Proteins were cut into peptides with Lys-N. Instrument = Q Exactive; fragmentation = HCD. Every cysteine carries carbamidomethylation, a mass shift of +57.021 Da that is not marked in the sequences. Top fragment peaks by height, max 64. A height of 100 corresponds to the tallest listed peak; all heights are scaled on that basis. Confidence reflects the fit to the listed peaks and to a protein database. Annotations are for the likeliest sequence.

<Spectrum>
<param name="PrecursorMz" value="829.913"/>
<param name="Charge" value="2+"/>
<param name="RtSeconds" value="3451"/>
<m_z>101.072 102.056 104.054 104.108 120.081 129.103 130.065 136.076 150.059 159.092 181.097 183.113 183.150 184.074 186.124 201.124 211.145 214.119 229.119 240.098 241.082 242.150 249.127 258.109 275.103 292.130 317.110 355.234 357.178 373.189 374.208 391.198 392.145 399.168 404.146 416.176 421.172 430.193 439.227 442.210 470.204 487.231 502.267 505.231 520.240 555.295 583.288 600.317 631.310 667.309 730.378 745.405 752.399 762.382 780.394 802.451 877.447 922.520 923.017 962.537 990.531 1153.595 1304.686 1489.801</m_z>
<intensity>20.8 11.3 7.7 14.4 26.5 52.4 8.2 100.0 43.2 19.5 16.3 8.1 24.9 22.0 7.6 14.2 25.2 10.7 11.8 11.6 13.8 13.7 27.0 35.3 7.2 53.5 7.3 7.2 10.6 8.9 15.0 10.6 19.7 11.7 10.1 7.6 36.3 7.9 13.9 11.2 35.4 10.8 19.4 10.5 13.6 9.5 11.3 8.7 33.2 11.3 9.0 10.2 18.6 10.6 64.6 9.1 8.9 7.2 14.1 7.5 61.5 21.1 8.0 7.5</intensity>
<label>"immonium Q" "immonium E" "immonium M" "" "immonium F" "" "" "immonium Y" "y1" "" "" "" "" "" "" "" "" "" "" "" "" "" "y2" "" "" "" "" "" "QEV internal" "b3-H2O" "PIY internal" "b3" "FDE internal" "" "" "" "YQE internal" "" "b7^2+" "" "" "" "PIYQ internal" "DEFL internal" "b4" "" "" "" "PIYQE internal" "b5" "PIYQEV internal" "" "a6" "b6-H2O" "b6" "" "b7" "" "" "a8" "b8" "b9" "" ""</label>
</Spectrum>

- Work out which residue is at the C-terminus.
  M, that is, methionine.

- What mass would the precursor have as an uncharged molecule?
  Result 1657.811 Da; calc: (m/z − 1.00728) × 2.

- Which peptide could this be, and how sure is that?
  KFDEFLPIYQEVM
Assignment confidence: firm, 99%
Could also be: nothing close

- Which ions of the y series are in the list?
  y1 and y2.

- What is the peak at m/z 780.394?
  The peak at m/z 780.394 is assigned to b6, which represents the first 6 residues (KFDEFL), charge 1+.

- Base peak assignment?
  That's immonium Y at m/z 136.076, in other words the immonium ion of tyrosine.